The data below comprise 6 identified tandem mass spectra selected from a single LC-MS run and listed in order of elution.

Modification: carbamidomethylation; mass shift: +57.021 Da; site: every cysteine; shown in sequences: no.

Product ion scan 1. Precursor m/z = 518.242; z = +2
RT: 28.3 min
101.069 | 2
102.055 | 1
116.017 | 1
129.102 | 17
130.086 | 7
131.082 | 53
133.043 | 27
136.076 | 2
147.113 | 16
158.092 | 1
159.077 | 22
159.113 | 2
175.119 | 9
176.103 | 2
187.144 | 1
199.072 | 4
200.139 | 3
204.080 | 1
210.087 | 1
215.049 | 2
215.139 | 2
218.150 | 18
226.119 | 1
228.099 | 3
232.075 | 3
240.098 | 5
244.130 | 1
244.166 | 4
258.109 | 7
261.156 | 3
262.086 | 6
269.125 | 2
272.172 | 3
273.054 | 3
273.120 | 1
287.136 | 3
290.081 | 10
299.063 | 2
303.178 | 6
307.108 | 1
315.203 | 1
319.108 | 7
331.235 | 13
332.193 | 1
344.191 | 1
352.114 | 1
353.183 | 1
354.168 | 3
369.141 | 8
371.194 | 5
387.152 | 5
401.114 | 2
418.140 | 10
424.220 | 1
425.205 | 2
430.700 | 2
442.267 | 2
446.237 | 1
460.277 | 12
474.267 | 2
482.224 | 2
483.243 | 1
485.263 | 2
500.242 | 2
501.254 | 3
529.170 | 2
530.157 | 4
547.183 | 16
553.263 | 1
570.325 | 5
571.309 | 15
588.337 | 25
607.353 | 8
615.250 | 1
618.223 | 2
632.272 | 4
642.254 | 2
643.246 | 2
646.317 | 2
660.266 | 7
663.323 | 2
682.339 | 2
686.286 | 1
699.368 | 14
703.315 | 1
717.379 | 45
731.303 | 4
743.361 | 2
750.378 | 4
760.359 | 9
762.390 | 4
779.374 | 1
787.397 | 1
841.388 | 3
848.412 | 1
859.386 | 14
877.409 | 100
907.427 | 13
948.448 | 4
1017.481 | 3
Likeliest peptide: SACEQELAK
Estimated probability: 99%
Other contenders: none close
Ion assignments: 877.409 = y7 | 131.082 = a2 | 717.379 = y6 | 133.043 = immonium C(cam) | 588.337 = y5 | 159.077 = b2 | 218.150 = y2 | 129.102 = y1-H2O | 147.113 = y1 | 547.183 = int. CEQE | 571.309 = y5-NH3 | 699.368 = y6-H2O | 331.235 = y3 | 460.277 = y4 | 290.081 = int. CE | 418.140 = int. CEQ | 369.141 = int. EQE-H2O | 258.109 = int. EQ | 130.086 = y1-NH3 | 319.108 = b3 | 262.086 = int. CE-CO | 570.325 = y5-H2O | 240.098 = int. EQ-H2O | 387.152 = int. EQE | 371.194 = int. QEL | 948.448 = y8 | 232.075 = int. AC | 200.139 = y2-H2O | 442.267 = y4-H2O | 430.700 = y7-NH3++ | 204.080 = int. AC-CO | 102.055 = immonium E | 353.183 = int. QEL-H2O

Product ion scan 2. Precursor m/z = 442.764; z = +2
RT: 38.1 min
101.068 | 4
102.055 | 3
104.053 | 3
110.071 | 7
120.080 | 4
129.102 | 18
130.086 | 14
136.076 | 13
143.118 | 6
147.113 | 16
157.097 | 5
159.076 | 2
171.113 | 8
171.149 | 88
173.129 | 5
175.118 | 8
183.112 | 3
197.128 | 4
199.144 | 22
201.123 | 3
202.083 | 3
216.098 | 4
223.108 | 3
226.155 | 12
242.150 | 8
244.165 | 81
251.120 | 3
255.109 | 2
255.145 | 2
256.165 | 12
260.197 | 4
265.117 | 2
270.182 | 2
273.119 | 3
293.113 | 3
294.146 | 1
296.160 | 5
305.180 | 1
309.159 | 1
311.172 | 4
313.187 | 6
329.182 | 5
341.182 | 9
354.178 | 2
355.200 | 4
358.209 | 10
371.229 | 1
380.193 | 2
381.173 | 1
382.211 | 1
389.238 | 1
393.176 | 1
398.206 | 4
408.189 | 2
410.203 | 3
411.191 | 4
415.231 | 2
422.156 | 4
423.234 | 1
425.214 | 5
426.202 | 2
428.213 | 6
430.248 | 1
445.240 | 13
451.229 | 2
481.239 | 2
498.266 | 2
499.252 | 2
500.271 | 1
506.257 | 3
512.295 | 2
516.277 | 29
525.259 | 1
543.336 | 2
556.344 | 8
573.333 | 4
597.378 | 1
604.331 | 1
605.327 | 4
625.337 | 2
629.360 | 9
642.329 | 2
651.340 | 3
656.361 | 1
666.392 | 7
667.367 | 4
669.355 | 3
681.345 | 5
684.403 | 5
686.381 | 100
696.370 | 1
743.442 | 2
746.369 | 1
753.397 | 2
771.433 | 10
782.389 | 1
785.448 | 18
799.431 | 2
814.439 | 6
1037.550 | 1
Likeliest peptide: VVGLASNPK
Estimated probability: 99%
Other contenders: none close
Ion assignments: 686.381 = y7 | 171.149 = a2 | 244.165 = y2 | 516.277 = y5 | 199.144 = b2 | 129.102 = y1-H2O | 785.448 = y8 | 147.113 = y1 | 130.086 = y1-NH3 | 445.240 = y4 | 226.155 = y2-H2O | 256.165 = b3 | 358.209 = y3 | 341.182 = y3-NH3 | 629.360 = y6 | 171.113 = int. GL | 242.150 = int. GLA | 143.118 = int. GL-CO | 428.213 = y4-NH3 | 157.097 = int. VG | 329.182 = int. GLAS | 669.355 = y7-NH3 | 273.119 = int. ASN | 202.083 = int. SN | 498.266 = y5-H2O | 159.076 = int. AS | 499.252 = y5-NH3 | 270.182 = int. VGL | 255.109 = int. ASN-H2O

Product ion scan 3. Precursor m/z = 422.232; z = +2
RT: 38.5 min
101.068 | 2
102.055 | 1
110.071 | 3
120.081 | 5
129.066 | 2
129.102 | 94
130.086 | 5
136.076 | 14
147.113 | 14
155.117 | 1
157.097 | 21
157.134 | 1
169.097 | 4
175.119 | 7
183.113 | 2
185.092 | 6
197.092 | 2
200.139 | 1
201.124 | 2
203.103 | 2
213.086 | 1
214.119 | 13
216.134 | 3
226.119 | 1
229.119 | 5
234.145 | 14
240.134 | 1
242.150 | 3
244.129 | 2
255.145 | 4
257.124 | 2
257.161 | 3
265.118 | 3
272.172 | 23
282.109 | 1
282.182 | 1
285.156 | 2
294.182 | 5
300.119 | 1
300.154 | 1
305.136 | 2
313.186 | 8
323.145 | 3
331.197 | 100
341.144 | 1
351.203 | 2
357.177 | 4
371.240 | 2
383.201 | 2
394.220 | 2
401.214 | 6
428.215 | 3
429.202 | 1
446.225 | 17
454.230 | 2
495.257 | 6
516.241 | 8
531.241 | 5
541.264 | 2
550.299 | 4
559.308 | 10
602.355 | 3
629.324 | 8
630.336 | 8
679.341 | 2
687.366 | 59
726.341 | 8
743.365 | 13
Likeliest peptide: GVGAIDPSK
Estimated probability: 99%
Other contenders: none close
Ion assignments: 331.197 = y3 | 129.102 = a2 | 687.366 = y7 | 157.097 = b2 | 446.225 = y4 | 147.113 = y1 | 234.145 = y2 | 214.119 = b3 | 559.308 = y5 | 313.186 = y3-H2O | 185.092 = int. PS | 495.257 = b6-H2O | 229.119 = int. ID | 130.086 = y1-NH3 | 357.177 = int. GAID | 257.161 = a4 | 216.134 = y2-H2O | 428.215 = y4-H2O | 242.150 = int. GAI | 129.066 = int. GA | 679.341 = b8-H2O | 285.156 = b4 | 201.124 = int. ID-CO | 300.119 = int. DPS | 213.086 = int. DP | 429.202 = y4-NH3 | 282.109 = int. DPS-H2O | 300.154 = int. AID

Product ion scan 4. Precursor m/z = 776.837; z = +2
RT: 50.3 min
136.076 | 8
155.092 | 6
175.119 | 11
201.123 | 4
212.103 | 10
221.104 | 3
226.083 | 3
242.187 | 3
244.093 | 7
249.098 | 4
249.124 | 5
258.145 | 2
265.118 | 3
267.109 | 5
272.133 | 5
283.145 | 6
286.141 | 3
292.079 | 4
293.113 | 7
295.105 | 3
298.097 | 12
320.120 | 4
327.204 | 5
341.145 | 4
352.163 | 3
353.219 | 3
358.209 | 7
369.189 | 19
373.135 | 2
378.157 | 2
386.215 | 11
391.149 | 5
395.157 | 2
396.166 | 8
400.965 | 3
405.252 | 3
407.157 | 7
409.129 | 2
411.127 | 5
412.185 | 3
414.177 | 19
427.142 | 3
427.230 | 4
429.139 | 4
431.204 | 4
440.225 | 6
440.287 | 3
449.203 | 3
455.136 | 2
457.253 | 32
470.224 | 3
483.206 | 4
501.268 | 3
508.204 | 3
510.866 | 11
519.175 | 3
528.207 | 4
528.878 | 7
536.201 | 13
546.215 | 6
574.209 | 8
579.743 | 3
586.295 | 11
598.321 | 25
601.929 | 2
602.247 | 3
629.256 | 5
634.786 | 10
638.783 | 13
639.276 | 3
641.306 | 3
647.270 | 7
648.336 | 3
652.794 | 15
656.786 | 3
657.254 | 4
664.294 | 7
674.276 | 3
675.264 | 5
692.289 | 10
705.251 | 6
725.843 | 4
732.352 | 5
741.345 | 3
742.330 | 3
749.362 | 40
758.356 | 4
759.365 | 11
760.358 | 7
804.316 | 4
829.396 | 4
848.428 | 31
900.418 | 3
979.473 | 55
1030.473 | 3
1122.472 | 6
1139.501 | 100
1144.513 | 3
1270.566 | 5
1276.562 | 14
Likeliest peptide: FEHCMVYEAPNR
Estimated probability: 99%
Other contenders: none close
Ion assignments: 1139.501 = y9 | 979.473 = y8 | 749.362 = y6 | 457.253 = y4 | 848.428 = y7 | 414.177 = b3 | 369.189 = y3-NH3 | 1276.562 = y10 | 638.783 = y10++ | 298.097 = int. HC | 175.119 = y1 | 386.215 = y3 | 586.295 = y5 | 212.103 = int. PN | 136.076 = immonium Y | 574.209 = b4 | 396.166 = b3-H2O | 293.113 = int. YE | 705.251 = b5 | 440.225 = y4-NH3 | 1122.472 = y9-NH3 | 546.215 = a4 | 267.109 = int. EH | 249.124 = a2 | 391.149 = int. CMV | 272.133 = y2-NH3 | 528.207 = int. HCMV | 249.098 = int. EH-H2O | 429.139 = int. HCM | 292.079 = int. CM | 804.316 = b6 | 427.142 = int. EHC | 412.185 = int. EAPN | 265.118 = int. YE-CO | 409.129 = int. EHC-H2O

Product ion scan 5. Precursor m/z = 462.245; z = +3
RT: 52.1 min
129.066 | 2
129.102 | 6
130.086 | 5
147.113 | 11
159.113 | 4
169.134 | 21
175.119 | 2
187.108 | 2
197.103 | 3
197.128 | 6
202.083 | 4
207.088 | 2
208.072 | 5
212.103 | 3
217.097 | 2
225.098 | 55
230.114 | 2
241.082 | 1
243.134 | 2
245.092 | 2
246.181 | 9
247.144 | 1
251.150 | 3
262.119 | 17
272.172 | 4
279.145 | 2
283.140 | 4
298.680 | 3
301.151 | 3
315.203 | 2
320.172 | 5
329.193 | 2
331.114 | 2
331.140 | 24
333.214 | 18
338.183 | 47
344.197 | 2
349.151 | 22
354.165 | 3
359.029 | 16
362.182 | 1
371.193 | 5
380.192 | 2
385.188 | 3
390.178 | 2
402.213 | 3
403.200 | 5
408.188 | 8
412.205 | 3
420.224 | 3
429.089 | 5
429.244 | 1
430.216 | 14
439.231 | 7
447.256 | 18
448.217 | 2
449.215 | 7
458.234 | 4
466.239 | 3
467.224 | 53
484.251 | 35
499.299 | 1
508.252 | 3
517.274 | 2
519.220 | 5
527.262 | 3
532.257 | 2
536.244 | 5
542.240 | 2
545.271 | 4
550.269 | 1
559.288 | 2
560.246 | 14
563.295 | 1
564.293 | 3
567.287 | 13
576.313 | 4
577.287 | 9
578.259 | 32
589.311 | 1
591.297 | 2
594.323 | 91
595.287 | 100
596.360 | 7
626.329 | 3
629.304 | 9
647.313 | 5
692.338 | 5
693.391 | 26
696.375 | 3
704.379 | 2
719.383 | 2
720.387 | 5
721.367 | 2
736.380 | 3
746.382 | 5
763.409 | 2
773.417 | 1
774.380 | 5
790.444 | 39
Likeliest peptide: SHLEQPVFNSVK
Estimated probability: 99%
Other contenders: none close
Ion assignments: 595.287 = b5 | 594.323 = y5 | 225.098 = b2 | 467.224 = b4 | 338.183 = b3 | 790.444 = y7 | 578.259 = b5-NH3 | 693.391 = y6 | 331.140 = int. FNS-H2O | 349.151 = int. FNS | 169.134 = int. PV-CO | 447.256 = y4 | 333.214 = y3 | 262.119 = int. FN | 567.287 = a5 | 147.113 = y1 | 246.181 = y2 | 449.215 = b4-H2O | 439.231 = a4 | 129.102 = y1-H2O | 197.128 = int. PV | 320.172 = b3-H2O | 371.193 = int. LEQ | 774.380 = b7-NH3 | 692.338 = b6 | 130.086 = y1-NH3 | 159.113 = int. SV-CO | 545.271 = int. PVFNS | 576.313 = y5-H2O | 283.140 = int. NSV-H2O | 202.083 = int. NS | 508.252 = int. HLEQ | 301.151 = int. NSV | 251.150 = int. HL | 197.103 = a2 | 243.134 = int. LE | 344.197 = int. PVF | 448.217 = int. VFNS | 380.192 = int. HLE | 315.203 = y3-H2O | 207.088 = b2-H2O | 187.108 = int. SV | 247.144 = int. VF | 362.182 = int. HLE-H2O | 429.244 = y4-H2O | 773.417 = y7-NH3

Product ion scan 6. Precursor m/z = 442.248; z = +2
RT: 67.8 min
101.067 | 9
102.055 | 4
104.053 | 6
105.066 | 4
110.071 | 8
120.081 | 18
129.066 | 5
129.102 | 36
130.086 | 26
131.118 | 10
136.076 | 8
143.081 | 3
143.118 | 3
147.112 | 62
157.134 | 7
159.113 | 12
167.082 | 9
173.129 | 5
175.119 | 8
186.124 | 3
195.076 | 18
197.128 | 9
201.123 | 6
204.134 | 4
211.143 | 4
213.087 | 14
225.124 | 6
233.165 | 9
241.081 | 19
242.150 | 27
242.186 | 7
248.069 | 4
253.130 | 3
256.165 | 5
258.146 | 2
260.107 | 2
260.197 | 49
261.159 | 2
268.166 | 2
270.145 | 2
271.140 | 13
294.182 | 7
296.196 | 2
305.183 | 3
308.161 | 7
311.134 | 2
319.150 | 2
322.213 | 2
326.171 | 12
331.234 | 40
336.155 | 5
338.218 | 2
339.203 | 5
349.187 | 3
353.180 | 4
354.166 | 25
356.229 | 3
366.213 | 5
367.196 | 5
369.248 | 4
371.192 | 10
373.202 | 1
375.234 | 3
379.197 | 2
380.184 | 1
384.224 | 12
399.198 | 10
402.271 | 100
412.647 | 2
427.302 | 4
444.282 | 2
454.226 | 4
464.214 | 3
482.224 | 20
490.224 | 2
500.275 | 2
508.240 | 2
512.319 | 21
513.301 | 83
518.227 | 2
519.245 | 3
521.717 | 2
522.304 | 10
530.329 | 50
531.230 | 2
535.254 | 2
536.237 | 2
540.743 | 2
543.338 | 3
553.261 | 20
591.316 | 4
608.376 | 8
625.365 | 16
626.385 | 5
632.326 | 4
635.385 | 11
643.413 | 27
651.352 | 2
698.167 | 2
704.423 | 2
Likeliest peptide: [Gln->pyro-Glu]-QELQAALK
Estimated probability: 99%
Other contenders: none close
Ion assignments: 402.271 = y4 | 513.301 = y5-NH3 | 147.112 = y1 | 530.329 = y5 | 260.197 = y2 | 331.234 = y3 | 129.102 = y1-H2O | 242.150 = int. LQ | 643.413 = y6 | 130.086 = y1-NH3 | 354.166 = b3 | 553.261 = b5 | 482.224 = b4 | 241.081 = b2 | 213.087 = a2 | 271.140 = int. QAA | 384.224 = int. LQAA | 326.171 = a3 | 371.192 = int. ELQ | 242.186 = y2-H2O | 336.155 = b3-H2O | 626.385 = y6-NH3 | 256.165 = int. AAL | 353.180 = int. ELQ-H2O | 102.055 = immonium E | 454.226 = a4 | 143.081 = int. AA | 464.214 = b4-H2O | 536.237 = b5-NH3 | 535.254 = b5-H2O | 322.213 = y6++

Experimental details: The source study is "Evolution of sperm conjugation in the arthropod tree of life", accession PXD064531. Recorded for this sample: organism: Cuerna striata; material: spermatostyles (pooled from several males); extract: SDS-PAGE gel slice, in-gel tryptic digest; fraction: gel slice 4. Digestion of the proteins employed trypsin. MS/MS acquired on Orbitrap Fusion Lumos.